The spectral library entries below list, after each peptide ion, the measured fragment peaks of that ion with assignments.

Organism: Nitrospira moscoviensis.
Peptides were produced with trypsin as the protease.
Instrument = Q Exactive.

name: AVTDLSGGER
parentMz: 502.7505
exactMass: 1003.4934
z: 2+
moz: [70.065,72.054,72.058,72.081,74.060,84.044,84.081,86.096,91.057,101.070,112.086,129.065,129.101,133.060,143.117,145.096,147.112,149.043,157.132,158.092,167.054,171.075,171.112,173.127,175.118,185.127,187.070,189.085,201.122,211.181,217.080,223.107,227.138,229.116,239.093,251.101,254.148,272.158,298.138,299.060,301.063,316.149,330.164,331.122,344.973,359.025,361.181,369.175,387.183,415.033,418.201,458.224,472.152,488.208,505.233,600.304,618.316,733.217,733.343,816.367,817.375,818.394,834.389,844.369]
intensity: [4,1,6,43,6,2,3,25,3,1,2,2,4,1,100,2,1,2,4,2,8,3,43,6,14,2,1,5,7,1,11,2,2,2,2,1,1,3,2,12,1,1,3,1,4,2,2,2,3,2,15,2,1,3,38,1,34,1,18,2,2,1,35,2]
assignment: [null,null,null,"immonium V","immonium T","immonium E-H2O",null,"immonium L/I",null,null,"immonium R-NH3",null,null,null,"a2",null,null,null,null,"y1-NH3",null,null,"b2","int. VT-CO","y1",null,"int. GE","int. TD-CO","int. VT",null,"int. TD",null,null,"int. DL",null,null,"b3-H2O","b3","int. VTD-H2O",null,null,"int. VTD","int. TDL","int. SGGE",null,null,"y3","b4-H2O","b4",null,"y4","y9-H2O++",null,"y5-NH3","y5","y6-H2O","y6",null,"y7",null,null,null,"y8",null]
Confidence in the match: confident